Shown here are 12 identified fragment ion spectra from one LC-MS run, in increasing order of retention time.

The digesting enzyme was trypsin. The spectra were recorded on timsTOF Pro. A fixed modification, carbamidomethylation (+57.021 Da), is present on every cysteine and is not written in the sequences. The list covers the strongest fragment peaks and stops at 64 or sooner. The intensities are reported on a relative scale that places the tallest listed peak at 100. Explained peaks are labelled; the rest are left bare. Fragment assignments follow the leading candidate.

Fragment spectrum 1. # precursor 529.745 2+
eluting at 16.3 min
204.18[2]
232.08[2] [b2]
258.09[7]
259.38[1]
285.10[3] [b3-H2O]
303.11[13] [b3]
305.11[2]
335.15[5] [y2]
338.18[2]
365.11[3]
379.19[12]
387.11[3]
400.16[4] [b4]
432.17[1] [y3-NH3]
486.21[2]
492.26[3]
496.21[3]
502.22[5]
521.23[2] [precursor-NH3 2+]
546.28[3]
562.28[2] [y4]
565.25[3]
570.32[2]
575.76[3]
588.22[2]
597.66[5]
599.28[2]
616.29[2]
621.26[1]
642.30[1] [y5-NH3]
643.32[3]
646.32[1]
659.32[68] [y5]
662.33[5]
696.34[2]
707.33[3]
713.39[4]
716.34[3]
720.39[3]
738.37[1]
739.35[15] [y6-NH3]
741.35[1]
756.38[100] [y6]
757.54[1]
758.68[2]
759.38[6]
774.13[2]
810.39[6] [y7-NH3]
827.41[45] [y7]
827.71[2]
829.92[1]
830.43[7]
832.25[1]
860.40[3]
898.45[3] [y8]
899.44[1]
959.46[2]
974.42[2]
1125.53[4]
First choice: CAAPPINCR - confident
Modifications: only the fixed ones; Neutral mass: 1057.475 Da

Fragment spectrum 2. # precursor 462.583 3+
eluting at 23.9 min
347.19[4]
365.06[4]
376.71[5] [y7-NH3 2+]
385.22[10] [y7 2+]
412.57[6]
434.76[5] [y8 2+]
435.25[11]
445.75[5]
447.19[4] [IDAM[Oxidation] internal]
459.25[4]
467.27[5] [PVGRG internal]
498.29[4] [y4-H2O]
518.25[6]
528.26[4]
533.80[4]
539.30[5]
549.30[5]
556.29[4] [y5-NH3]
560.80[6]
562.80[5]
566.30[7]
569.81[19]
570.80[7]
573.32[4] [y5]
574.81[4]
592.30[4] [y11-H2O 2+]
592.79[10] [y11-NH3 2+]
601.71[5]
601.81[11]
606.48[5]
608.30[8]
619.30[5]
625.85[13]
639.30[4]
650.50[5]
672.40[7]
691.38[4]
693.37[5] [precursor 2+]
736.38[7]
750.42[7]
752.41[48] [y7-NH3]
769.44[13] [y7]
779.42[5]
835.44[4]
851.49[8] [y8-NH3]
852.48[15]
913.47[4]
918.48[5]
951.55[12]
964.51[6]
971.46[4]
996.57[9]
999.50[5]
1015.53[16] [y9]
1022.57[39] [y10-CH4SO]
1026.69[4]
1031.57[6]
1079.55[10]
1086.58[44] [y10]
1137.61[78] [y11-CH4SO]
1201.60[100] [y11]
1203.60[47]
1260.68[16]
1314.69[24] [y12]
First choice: AIDAM[Oxidation]VPVGRGQR - confident
Modifications: oxidation on M5; Neutral mass: 1384.727 Da

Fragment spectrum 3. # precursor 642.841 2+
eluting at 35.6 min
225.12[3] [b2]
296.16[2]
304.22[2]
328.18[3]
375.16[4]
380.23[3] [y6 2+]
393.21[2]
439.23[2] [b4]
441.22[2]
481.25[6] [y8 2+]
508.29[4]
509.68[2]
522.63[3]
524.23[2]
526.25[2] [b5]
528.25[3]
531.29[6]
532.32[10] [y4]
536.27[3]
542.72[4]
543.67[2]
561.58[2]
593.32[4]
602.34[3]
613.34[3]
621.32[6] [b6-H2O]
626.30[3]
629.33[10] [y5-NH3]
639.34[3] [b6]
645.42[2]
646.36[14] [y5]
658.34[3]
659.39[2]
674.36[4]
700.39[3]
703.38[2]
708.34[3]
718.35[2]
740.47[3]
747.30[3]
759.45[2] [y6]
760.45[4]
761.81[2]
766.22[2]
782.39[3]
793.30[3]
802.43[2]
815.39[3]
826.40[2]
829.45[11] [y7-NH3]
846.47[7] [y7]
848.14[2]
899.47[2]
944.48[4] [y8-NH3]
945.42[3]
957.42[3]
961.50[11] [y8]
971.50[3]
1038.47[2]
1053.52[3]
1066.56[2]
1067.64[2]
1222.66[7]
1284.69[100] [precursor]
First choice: [Gln->pyro-Glu]-QLVDSINTQRK - confident
Modifications: cyclisation to pyroglutamate on the N-terminus; Neutral mass: 1283.667 Da

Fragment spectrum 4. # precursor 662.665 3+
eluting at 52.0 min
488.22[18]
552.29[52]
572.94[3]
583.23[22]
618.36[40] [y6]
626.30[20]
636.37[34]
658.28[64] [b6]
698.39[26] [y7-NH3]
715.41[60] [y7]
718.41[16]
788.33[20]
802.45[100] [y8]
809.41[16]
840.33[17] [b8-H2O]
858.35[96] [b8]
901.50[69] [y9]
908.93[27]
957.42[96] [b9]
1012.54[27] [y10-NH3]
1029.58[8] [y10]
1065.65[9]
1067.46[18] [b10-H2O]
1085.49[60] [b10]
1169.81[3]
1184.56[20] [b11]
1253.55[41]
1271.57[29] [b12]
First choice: EGEERGEAVQVSPPFLGGK - fairly confident
Modifications: none; Neutral mass: 1984.973 Da

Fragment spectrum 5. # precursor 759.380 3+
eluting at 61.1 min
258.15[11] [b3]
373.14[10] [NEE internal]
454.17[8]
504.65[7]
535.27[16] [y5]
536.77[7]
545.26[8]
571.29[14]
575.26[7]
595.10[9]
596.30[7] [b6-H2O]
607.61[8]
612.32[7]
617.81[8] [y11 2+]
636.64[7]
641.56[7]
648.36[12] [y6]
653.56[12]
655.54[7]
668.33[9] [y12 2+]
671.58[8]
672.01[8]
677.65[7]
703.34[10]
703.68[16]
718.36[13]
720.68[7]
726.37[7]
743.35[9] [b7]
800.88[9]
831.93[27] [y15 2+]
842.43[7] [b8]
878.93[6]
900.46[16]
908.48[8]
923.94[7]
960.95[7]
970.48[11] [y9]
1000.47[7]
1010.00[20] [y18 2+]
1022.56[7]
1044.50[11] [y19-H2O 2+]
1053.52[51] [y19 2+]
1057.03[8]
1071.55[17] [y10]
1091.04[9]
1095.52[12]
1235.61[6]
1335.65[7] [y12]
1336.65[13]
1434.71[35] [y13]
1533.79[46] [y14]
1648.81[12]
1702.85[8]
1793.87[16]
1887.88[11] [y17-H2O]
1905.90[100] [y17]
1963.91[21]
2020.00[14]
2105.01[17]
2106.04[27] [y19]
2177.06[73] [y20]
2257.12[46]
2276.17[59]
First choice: VASLNEEVVTYTNHAITASEK - confident
Modifications: none; Neutral mass: 2275.118 Da

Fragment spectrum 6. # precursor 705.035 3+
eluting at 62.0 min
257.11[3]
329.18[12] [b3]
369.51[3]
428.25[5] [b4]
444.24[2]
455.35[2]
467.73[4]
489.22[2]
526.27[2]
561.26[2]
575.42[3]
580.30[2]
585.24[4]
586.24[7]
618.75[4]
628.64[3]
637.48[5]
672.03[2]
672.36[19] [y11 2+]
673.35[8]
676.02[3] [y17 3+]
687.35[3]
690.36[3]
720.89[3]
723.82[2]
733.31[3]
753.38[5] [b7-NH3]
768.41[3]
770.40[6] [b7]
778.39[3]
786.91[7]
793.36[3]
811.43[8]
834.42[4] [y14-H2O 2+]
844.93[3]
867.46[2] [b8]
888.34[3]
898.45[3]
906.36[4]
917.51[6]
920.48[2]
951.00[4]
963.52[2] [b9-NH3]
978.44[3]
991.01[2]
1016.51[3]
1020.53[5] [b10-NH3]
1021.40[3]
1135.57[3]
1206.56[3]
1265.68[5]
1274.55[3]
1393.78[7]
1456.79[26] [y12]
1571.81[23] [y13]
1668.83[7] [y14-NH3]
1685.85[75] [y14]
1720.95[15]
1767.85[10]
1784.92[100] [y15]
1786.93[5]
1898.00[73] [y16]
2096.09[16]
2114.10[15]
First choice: SQIVNDLPLGRNM[Oxidation]EELIR - fairly confident
Modifications: oxidation on M13; Neutral mass: 2112.083 Da

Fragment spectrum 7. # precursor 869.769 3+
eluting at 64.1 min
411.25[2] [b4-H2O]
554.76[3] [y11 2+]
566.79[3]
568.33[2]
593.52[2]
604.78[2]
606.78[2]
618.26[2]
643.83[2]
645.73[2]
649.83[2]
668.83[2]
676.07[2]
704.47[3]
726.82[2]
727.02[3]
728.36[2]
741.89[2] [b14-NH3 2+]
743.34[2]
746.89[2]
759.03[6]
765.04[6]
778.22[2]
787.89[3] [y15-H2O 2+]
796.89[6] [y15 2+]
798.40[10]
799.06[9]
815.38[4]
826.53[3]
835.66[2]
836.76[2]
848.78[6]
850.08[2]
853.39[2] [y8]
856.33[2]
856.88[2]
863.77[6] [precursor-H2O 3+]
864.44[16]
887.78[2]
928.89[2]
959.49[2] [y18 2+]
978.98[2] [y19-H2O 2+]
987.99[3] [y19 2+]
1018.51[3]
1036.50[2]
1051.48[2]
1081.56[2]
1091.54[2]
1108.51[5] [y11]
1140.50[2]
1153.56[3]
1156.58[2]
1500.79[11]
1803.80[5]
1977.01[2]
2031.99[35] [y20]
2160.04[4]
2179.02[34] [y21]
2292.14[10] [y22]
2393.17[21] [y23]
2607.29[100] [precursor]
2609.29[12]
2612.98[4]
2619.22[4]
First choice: TLTLM[Oxidation]GGPIDTRLNPTGVNDYASGK - fairly confident
Modifications: oxidation on M5; Neutral mass: 2606.285 Da

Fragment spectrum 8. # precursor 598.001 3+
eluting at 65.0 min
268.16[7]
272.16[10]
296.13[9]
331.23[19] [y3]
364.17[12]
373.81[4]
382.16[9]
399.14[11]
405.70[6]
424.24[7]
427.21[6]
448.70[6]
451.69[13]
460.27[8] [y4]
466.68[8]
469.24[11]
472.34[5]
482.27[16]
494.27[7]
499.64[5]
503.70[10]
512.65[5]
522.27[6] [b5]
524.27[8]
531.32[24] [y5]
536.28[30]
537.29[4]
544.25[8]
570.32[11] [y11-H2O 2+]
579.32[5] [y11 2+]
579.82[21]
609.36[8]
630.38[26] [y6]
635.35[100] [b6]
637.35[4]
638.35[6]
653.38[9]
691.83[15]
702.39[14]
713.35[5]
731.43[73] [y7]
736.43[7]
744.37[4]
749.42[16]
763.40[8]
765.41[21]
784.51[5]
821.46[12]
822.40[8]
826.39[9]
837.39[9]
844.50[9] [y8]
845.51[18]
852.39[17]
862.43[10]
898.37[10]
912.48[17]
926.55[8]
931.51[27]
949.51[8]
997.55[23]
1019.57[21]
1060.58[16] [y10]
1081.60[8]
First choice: VHDVAIPESITVAELAK - confident
Modifications: none; Neutral mass: 1790.981 Da

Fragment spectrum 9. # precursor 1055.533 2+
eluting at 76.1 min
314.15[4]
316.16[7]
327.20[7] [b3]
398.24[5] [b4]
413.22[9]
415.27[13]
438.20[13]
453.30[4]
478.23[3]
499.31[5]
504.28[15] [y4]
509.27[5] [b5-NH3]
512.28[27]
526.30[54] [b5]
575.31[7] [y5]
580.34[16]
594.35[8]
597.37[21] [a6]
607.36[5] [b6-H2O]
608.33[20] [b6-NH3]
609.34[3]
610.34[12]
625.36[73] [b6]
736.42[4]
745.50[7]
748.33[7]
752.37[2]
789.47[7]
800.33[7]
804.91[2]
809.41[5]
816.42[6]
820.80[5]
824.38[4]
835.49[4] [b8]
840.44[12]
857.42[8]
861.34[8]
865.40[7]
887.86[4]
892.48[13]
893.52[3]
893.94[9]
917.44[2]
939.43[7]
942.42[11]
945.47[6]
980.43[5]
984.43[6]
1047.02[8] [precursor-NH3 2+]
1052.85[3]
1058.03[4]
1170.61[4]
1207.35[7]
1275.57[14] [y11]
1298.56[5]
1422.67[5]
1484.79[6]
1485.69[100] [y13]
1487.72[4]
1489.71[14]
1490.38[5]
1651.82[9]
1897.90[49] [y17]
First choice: VINAQVPLGEM[Oxidation]FGYATDLR - fairly confident
Modifications: oxidation on M11; Neutral mass: 2109.051 Da

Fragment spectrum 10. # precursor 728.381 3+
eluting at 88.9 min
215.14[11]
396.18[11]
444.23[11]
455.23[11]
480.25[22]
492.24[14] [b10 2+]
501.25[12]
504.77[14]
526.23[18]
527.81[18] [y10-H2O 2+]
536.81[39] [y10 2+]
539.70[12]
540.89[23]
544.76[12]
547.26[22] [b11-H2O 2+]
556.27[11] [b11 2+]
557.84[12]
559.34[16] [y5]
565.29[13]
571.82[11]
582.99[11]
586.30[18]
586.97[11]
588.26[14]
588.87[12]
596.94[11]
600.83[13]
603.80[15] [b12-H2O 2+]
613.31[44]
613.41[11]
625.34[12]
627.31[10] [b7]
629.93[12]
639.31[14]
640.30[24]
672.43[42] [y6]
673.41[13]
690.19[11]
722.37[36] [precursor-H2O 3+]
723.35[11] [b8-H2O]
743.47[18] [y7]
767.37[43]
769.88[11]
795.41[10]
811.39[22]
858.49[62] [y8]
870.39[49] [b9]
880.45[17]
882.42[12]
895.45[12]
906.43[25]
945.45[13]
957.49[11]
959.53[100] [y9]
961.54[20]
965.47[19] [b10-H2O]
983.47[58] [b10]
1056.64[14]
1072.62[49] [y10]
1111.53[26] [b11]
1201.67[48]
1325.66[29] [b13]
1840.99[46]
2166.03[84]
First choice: DTKPGAGNEIQLTDALDALIK - fairly confident
Modifications: none; Neutral mass: 2182.121 Da

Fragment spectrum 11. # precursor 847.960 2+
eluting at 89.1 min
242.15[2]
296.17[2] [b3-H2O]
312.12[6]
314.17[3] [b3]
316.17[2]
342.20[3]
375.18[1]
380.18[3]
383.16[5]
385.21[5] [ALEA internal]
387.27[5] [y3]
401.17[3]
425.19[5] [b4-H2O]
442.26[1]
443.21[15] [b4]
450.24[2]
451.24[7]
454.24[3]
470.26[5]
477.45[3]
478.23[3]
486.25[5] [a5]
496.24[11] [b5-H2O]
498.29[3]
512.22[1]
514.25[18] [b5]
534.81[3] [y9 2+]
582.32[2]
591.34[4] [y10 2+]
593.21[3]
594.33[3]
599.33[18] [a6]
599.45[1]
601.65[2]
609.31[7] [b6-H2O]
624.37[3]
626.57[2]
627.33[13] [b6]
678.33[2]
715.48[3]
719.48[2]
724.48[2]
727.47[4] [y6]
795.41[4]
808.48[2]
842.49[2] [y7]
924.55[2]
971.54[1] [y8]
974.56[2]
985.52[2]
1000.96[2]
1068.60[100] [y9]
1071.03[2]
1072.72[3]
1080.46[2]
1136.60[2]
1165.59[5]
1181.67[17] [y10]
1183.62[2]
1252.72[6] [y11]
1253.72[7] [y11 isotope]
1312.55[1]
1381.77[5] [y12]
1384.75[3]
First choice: EALEALPEDLQVLVR - confident
Modifications: none; Neutral mass: 1693.905 Da

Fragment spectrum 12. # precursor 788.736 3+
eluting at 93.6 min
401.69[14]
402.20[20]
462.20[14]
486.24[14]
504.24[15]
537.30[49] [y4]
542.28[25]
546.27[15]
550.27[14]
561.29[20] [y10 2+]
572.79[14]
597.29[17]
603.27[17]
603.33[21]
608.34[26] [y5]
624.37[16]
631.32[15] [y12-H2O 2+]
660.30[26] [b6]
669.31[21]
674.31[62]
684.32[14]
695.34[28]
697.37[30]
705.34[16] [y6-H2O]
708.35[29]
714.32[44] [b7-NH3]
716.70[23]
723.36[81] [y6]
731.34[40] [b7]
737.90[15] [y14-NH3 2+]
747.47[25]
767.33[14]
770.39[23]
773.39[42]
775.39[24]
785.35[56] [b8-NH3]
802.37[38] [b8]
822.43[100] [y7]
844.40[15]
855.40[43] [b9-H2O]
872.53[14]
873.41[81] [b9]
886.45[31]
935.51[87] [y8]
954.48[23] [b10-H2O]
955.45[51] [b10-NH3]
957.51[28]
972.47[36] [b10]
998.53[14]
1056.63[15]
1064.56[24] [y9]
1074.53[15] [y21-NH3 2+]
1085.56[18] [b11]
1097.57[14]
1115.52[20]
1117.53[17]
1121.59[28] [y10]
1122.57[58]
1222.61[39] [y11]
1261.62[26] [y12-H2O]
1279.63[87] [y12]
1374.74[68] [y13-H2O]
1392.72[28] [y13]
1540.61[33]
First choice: QAPDFTAAAVLGTGEIVDAYNLK - confident
Modifications: none; Neutral mass: 2363.186 Da